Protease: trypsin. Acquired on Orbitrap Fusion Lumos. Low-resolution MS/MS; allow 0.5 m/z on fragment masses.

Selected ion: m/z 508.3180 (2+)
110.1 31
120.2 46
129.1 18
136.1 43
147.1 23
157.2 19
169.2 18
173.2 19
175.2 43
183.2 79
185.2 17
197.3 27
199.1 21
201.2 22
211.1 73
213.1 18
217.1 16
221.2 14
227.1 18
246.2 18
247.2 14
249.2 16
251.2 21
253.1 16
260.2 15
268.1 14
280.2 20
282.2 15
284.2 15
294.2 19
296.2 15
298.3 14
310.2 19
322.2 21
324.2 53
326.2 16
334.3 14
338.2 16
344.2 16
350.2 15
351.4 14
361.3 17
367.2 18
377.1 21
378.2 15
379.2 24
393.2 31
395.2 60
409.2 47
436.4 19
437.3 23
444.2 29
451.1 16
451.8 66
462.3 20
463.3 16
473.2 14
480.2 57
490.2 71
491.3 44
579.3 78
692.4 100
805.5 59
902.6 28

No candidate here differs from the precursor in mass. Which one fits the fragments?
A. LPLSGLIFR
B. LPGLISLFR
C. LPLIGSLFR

C fits best. The b and y ions that match come to 8 for A, 7 for B and 10 for C.

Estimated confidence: confident
Peak annotations:
m/z 120.2: F immonium
m/z 175.2: y1+
m/z 183.2: a2+
m/z 211.1: b2+
m/z 296.2: a3+
m/z 322.2: y2+
m/z 324.2: b3+
m/z 437.3: b4+
m/z 451.8: y8++
m/z 579.3: y5+
m/z 692.4: y6+
m/z 805.5: y7+
m/z 902.6: y8+